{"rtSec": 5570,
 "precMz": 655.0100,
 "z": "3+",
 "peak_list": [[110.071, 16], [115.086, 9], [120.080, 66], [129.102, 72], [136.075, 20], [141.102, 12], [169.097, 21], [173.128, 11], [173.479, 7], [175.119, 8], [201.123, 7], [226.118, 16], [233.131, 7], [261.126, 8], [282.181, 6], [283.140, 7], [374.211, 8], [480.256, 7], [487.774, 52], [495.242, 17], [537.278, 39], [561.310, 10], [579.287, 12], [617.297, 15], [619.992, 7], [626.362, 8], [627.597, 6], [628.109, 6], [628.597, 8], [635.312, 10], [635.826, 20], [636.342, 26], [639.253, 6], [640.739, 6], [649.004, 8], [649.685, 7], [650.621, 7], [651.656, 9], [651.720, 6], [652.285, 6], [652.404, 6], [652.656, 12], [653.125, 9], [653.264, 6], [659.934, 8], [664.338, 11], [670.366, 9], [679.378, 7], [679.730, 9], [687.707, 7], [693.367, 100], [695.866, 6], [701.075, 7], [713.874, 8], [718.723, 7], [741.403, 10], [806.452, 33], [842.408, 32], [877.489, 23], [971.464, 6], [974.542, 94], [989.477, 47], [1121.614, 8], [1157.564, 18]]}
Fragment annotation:
- 175.119: y(1)
- 480.256: y(4)
- 537.278: y(5)
- 636.342: y(6)
- 693.367: y(7)
- 806.452: y(8)
- 877.489: y(9)
- 974.542: y(10)
- 487.774: y(10) 2+
- 1121.614: y(11)
- 561.310: y(11) 2+
- 261.126: b(2)
- 374.211: b(3)
- 617.297: b(6)
- 842.408: b(8)
- 989.477: b(9)
- 1157.564: b(11)
- 971.464: b(9)-H2O
- 233.131: a(2)
- 649.004: prec-H2O 3+
- 141.102: internal-PA-CO
- 169.097: internal-PA
- 226.118: internal-PQ
- 282.181: internal-PAI
- 283.140: internal-GPQ
- 120.080: immonium F
First choice: M(ox)LLDAGPQFPAIGVGSFAR - very strong
Modifications: oxidation on M1
Elemental formula: C89H139N23O25S
Theoretical neutral mass: 1962.0033 Da
Intensity explained: 63%
Backbone bonds with an ion: 12 of 18
Protein: Zinc finger protein ZIC 2 (ZIC2, O95409)
Protein positions: 1-19
Protein's organism: Homo sapiens
Observed mass: 1962.008 Da
Order taken from the database: M1-L2, D4-G6, P7-Q8, S16-A18

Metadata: The analysed material came from Homo sapiens. Sample conditions: run type: fraction series; strain: SK-N-MC expressing HLA-A*02:01; material: cells; health: Ewing sarcoma; treatment: interferon gamma; dose: 100 IU/mL; time: 24 h; extract: HLA class I peptides (bb7.2 immunoprecipitation); fraction: 7. The peptides were measured without protease digestion. Precursors were fragmented using HCD; instrument: Orbitrap Fusion.